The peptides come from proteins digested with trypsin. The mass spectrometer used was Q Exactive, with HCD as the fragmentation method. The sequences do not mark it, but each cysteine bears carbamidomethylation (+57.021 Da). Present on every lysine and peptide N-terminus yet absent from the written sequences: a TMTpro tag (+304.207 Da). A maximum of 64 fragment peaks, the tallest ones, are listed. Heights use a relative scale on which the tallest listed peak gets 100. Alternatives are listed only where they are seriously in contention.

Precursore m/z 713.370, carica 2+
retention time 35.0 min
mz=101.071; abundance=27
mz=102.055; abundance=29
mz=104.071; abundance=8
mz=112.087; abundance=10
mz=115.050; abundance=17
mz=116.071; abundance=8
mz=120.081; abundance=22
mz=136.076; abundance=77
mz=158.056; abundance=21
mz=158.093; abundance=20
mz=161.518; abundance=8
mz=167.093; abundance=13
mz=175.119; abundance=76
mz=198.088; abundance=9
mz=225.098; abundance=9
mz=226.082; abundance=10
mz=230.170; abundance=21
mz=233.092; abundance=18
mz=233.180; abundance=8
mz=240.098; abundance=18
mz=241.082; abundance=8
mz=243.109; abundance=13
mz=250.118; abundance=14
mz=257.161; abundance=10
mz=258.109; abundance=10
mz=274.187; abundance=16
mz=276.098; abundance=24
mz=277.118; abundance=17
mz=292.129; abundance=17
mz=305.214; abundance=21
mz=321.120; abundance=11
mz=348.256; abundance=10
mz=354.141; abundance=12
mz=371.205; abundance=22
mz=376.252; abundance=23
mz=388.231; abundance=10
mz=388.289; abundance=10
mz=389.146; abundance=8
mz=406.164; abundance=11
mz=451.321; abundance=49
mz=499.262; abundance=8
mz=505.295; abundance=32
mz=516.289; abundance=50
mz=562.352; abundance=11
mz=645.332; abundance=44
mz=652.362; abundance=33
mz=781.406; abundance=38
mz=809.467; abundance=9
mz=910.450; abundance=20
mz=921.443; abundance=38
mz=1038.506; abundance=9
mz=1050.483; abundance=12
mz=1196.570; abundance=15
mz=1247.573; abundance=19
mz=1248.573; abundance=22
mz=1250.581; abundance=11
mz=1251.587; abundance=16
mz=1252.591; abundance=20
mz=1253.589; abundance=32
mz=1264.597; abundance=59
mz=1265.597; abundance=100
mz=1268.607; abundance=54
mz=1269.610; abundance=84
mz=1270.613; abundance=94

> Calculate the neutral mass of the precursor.
1424.725 Da, the result of (m/z minus 1.00728) times 2.

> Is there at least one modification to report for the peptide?
No.

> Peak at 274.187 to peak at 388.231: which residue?
Spacing 114.044 -> asparagine (N), residue mass 114.043.

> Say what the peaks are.
immonium Q = 101.071, immonium E = 102.055, immonium R-NH3 = 112.087, immonium F = 120.081, y1-NH3 = 158.093, y1 = 175.119, y2-NH3 = 257.161, y2 = 274.187, intact tag = 305.214, a1 = 348.256, y3-NH3 = 371.205, b1 = 376.252, y3 = 388.231, int. EFE = 406.164, y4-NH3 = 499.262, b2 = 505.295, y4 = 516.289, y5 = 645.332, b3 = 652.362, b4 = 781.406, b5 = 910.450, y7 = 921.443, b6 = 1038.506, y8 = 1050.483

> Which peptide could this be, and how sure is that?
AEFEEQNVR (99%)

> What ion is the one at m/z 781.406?
That peak, m/z 781.406, is b4: the first 4 residues (AEFE), charge 1+.

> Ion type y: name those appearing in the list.
y1, y2, y3, y4, y5, y7 and y8.